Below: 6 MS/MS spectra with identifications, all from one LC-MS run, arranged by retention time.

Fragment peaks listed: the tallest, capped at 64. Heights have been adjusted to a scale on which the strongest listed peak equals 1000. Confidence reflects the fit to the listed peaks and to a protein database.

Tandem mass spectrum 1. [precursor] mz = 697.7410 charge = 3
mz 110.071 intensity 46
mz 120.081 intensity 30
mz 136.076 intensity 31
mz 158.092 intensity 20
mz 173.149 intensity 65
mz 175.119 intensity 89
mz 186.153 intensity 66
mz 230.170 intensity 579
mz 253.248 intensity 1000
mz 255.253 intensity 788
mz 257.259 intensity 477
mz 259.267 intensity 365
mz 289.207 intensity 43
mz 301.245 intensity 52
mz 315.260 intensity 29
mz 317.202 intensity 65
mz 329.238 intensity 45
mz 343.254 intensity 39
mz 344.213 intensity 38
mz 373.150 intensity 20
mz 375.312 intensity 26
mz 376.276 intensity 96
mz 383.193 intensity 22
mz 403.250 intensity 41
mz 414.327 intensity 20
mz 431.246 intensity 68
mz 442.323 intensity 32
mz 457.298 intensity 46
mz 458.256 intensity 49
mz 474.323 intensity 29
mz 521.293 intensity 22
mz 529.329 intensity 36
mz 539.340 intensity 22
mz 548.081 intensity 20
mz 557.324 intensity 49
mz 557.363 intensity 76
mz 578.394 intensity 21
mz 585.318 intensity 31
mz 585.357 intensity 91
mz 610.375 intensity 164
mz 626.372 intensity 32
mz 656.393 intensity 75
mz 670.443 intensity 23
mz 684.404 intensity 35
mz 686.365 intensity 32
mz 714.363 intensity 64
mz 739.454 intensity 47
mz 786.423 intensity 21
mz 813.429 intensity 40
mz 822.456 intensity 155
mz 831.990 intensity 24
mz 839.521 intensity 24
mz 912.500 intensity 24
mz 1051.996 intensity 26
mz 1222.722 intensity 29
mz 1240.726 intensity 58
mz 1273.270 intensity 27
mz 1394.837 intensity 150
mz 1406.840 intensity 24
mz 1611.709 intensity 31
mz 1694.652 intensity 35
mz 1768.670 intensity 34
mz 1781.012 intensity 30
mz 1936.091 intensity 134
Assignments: 120.081 Imm-F, 230.170 tag ion, 289.207 a1, 317.202 b1, 376.276 y1, 403.250 a2, 431.246 b2, 557.324 a4, 585.318 b4, 610.375 y3, 626.372 b8-H2O++, 686.365 a5, 714.363 b5, 813.429 b6, 822.456 y5, 912.500 b7
First choice: [+229.1629]-SNPGEVVK[+229.1629]PDSFK[+229.1629], probability 90%

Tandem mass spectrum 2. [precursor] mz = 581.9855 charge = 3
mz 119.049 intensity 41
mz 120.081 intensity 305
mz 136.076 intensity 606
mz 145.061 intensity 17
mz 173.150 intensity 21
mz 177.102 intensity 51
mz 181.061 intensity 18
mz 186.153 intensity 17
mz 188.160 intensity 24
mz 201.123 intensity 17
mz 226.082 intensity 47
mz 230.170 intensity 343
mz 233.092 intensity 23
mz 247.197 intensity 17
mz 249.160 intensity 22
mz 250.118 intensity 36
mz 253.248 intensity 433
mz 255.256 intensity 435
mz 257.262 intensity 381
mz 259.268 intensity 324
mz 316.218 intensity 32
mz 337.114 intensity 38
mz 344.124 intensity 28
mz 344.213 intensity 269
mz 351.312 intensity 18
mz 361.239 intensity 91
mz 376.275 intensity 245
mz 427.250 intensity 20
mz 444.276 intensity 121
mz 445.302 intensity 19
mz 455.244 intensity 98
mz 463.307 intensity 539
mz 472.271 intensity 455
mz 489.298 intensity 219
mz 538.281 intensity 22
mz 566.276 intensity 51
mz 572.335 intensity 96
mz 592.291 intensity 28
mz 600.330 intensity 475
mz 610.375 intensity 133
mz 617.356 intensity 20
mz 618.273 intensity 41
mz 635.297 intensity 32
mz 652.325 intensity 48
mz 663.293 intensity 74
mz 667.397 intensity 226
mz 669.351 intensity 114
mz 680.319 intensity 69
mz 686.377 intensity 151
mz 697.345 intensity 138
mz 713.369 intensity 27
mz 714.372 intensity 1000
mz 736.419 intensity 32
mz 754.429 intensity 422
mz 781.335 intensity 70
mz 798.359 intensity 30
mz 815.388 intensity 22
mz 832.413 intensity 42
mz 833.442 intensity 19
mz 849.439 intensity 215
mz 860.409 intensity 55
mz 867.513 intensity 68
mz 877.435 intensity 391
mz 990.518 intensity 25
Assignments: 120.081 Imm-F, 136.076 Imm-Y, 145.061 internal-SG, 201.123 internal-LS, 230.170 tag ion, 316.218 a1, 344.213 b1, 376.275 y1, 444.276 a2, 455.244 b2-NH3, 463.307 y2, 472.271 b2, 572.335 a3, 600.330 b3, 610.375 y3, 667.397 y4, 686.377 a4, 697.345 b4-NH3, 714.372 b4, 736.419 y5-H2O, 754.429 y5, 849.439 a5, 860.409 b5-NH3, 867.513 y6, 877.435 b5, 990.518 b6
First choice: [+229.1629]-NQQNYLSGFSK[+229.1629], probability 99%

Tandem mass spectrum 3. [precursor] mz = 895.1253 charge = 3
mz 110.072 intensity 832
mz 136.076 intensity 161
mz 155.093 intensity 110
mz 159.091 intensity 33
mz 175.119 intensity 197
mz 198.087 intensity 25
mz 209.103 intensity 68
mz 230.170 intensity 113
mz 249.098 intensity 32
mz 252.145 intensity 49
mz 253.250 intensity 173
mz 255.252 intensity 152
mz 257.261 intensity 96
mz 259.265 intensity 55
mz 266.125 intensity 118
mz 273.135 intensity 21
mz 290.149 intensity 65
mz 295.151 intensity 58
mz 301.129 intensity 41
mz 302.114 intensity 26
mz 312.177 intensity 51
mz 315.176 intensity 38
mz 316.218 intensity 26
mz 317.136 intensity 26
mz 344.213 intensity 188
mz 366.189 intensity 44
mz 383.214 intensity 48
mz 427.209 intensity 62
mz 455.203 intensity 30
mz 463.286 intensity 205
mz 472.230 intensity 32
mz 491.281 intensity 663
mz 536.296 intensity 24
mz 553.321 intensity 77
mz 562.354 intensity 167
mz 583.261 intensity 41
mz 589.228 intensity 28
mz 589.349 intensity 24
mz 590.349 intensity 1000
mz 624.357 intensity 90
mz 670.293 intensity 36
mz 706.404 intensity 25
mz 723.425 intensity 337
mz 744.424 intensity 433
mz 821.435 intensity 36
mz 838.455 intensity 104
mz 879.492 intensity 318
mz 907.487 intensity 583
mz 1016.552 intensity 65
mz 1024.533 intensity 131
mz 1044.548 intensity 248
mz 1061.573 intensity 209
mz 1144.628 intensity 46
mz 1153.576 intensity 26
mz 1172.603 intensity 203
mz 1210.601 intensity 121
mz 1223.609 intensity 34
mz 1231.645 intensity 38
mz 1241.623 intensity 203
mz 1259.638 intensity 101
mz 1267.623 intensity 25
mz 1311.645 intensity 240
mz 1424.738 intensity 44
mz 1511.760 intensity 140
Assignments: 110.072 Imm-H, 136.076 Imm-Y, 159.091 Imm-W, 175.119 y1, 209.103 internal-AH, 230.170 tag ion, 266.125 internal-HQ, 273.135 internal-YH-CO, 295.151 y2-NH3, 301.129 internal-YH, 302.114 internal-WD, 312.177 y2, 316.218 a1, 344.213 b1, 366.189 y3-NH3, 383.214 y3, 455.203 internal-PGYH, 463.286 a2, 491.281 b2, 536.296 y5-NH3, 553.321 y5, 562.354 a3, 583.261 internal-PGYHQ, 590.349 b3, 624.357 y6, 670.293 internal-PGYHQS, 706.404 y7-NH3, 723.425 y7, 744.424 b5, 838.455 y8, 879.492 a6, 907.487 b6, 1016.552 a7, 1024.533 y9, 1044.548 b7, 1153.576 y10, 1172.603 b8, 1210.601 y11, 1231.645 a9, 1241.623 b9-H2O, 1259.638 b9, 1311.645 y12, 1424.738 y13, 1511.760 y14
First choice: [+229.1629]-NFVPGYHQSITGEWDVAGIAHR, probability 99%

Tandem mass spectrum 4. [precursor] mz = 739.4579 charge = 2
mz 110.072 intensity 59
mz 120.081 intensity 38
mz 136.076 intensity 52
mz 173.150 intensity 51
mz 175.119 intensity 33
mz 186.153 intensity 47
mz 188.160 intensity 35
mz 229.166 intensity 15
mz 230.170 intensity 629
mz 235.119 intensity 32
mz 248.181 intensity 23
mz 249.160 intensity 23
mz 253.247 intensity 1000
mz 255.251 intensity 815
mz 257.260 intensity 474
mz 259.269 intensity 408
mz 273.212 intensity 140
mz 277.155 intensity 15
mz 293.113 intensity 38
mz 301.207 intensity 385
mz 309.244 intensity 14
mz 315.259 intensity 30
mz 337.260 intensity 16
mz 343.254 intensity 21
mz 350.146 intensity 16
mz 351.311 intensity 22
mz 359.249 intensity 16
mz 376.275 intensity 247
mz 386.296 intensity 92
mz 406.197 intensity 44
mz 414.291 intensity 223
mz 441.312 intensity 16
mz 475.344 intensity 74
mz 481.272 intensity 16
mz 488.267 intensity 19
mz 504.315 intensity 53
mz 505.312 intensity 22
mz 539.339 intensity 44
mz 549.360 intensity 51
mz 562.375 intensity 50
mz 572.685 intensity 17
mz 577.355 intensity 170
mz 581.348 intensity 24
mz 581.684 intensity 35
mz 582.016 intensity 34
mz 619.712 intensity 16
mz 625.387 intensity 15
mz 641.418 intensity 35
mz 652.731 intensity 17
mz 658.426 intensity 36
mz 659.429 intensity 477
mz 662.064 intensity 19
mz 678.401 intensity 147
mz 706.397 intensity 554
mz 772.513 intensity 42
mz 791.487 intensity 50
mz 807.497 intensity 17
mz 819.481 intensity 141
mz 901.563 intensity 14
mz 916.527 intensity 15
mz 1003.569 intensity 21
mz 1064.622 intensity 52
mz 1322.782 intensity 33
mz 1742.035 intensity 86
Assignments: 136.076 Imm-Y, 230.170 tag ion, 273.212 a1, 301.207 b1, 359.249 y1-NH3, 376.275 y1, 386.296 a2, 406.197 internal-IYE, 414.291 b2, 475.344 y2, 549.360 a3, 562.375 y3, 577.355 b3, 641.418 y4-H2O, 659.429 y4, 678.401 a4, 706.397 b4, 772.513 y5, 791.487 a5, 819.481 b5, 901.563 y6, 916.527 b6, 1003.569 b7, 1064.622 y7
First choice: [+229.1629]-AIYEIPSVK[+229.1629], probability 99%

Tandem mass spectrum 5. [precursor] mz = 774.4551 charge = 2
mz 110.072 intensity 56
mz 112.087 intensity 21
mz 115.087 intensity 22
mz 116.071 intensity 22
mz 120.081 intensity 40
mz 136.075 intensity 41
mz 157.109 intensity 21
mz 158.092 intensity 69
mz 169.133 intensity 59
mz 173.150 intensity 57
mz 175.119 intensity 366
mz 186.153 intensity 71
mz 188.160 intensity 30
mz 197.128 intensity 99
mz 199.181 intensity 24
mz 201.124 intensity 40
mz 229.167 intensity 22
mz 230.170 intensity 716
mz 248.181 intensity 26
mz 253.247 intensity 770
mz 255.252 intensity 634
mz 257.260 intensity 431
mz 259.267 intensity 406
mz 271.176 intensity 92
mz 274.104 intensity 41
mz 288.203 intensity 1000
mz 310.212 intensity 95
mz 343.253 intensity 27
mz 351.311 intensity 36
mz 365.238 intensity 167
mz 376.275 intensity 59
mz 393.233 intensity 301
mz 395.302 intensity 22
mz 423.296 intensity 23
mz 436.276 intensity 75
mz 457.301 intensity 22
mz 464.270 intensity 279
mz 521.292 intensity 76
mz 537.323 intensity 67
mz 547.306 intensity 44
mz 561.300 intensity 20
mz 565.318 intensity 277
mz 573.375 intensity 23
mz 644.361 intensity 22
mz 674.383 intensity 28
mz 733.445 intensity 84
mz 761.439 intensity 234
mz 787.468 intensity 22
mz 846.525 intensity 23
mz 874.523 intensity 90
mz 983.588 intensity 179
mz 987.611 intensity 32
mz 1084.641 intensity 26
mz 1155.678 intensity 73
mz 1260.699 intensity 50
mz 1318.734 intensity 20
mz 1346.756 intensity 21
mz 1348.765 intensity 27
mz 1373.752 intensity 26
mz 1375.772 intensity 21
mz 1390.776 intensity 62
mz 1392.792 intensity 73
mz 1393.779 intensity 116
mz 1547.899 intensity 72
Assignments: 112.087 Imm-R-NH3, 136.075 Imm-Y, 157.109 y1-H2O, 158.092 y1-NH3, 169.133 internal-PV-CO, 175.119 y1, 197.128 internal-PV, 201.124 internal-LS, 230.170 tag ion, 271.176 y2-NH3, 274.104 internal-SAD, 288.203 y2, 310.212 internal-PVL, 365.238 a1, 393.233 b1, 423.296 internal-PVLL, 436.276 a2, 464.270 b2, 537.323 a3, 547.306 b3-H2O, 561.300 y5, 565.318 b3, 644.361 b4-H2O, 674.383 y6, 733.445 a5, 761.439 b5, 787.468 y7, 846.525 a6, 874.523 b6, 983.588 y9, 987.611 b7, 1084.641 y10, 1155.678 y11, 1260.699 b10, 1547.899 precursor
First choice: [+229.1629]-YATPVLLSADIR, probability 99%

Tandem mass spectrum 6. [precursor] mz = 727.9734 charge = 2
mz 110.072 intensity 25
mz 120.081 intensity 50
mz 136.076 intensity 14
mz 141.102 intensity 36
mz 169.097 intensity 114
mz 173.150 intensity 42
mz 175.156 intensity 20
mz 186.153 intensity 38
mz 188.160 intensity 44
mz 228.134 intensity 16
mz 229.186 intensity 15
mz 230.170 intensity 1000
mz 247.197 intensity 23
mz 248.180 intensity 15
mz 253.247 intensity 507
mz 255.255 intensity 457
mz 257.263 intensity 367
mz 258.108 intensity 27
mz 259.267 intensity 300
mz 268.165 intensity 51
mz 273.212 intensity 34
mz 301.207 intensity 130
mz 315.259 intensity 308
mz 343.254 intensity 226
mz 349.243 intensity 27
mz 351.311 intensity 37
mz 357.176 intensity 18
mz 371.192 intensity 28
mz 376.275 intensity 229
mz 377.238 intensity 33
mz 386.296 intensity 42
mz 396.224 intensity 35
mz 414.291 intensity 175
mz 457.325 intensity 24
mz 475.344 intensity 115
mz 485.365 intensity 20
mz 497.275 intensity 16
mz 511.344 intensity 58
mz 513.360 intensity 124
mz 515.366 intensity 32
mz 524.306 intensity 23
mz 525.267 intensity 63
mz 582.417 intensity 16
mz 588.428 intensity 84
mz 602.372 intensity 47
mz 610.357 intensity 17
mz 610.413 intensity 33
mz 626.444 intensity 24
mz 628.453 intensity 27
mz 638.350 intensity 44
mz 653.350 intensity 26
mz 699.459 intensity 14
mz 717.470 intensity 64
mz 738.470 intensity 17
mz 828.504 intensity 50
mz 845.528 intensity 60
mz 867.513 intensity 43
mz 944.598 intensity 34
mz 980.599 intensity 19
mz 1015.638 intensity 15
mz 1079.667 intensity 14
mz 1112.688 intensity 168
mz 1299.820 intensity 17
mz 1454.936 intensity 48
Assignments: 230.170 tag ion, 268.165 internal-PAV, 315.259 a1, 343.254 b1, 357.176 internal-VQE, 371.192 internal-QEL, 376.275 y1, 396.224 internal-PAVQ, 475.344 y2, 511.344 b3, 525.267 internal-PAVQE, 582.417 a4, 588.428 y3, 610.413 b4, 638.350 internal-PAVQEL, 699.459 y4-H2O, 717.470 y4, 738.470 b5, 828.504 y5-NH3, 845.528 y5, 867.513 b6, 944.598 y6, 980.599 b7, 1015.638 y7, 1079.667 b8, 1112.688 y8, 1454.936 precursor
First choice: [+229.1629]-IPAVQELVK[+229.1629], probability 99%

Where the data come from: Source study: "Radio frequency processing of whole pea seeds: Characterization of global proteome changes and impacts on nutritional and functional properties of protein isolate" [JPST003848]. Sample organism: Lathyrus oleraceus subsp. oleraceus. Protein isolate from pea seeds, TMT labelling, fractionation into 8 fractions per plex, LC-MS/MS on Q Exactive. The sample: material: seed protein isolate. Proteins were cut into peptides with trypsin. What were the spectra measured on? Q Exactive.